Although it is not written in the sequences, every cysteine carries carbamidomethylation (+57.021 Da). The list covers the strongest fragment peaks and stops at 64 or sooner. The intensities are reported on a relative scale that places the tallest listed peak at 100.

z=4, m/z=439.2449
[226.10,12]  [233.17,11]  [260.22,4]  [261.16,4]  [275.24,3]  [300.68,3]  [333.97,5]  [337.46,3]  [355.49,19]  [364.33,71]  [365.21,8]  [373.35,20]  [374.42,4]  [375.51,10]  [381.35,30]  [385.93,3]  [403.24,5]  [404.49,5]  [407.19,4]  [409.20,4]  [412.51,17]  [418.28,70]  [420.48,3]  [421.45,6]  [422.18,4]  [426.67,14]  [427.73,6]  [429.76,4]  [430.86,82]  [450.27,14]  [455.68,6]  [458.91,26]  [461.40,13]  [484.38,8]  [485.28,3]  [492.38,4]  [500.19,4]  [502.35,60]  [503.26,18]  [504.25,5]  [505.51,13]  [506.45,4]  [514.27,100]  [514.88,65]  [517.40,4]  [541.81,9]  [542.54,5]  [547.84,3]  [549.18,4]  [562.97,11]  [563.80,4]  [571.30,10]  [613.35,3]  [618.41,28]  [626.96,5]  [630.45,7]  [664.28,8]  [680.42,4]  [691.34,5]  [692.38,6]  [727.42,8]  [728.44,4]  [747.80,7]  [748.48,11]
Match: GAVHPHTAQQPQELKI - 0.99
Theoretical neutral mass: 1752.9271 Da
Cleavages seen: 7 of 15
Residues the ladder does not order: G1-Q9
Fragment assignments: b10++ 514.27, y6++ 364.33, b12+++ 418.28, y4 502.35, y3 373.35, y4 13C 503.26, b9++ 450.27, b13+++ 461.40, b10-H2O++ 505.51, b11++ 562.97, a6 571.30, b15+++ 541.81, y6 727.42, y5 630.45, y2 260.22, y3 13C 374.42, y6 13C 728.44

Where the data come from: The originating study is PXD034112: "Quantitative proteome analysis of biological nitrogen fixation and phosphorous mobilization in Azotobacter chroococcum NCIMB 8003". Label-free quantitative proteomics of the free-living diazotroph Azotobacter chroococcum grown under nitrogen-fixing (diazotrophic) and/or phosphorus-mobilizing conditions. Cells were sampled at matched growth and consumption rates to compare proteome changes between conditions. The dataset was later reanalysed to test how statistical methods affect functional enrichment. Recorded for this sample: organism: Azotobacter chroococcum; strain: NCIMB 8003; material: cells. Digested with trypsin. Run on Orbitrap Fusion, fragmented with CID. Fragments were measured at unit resolution, so match them within 0.5 m/z.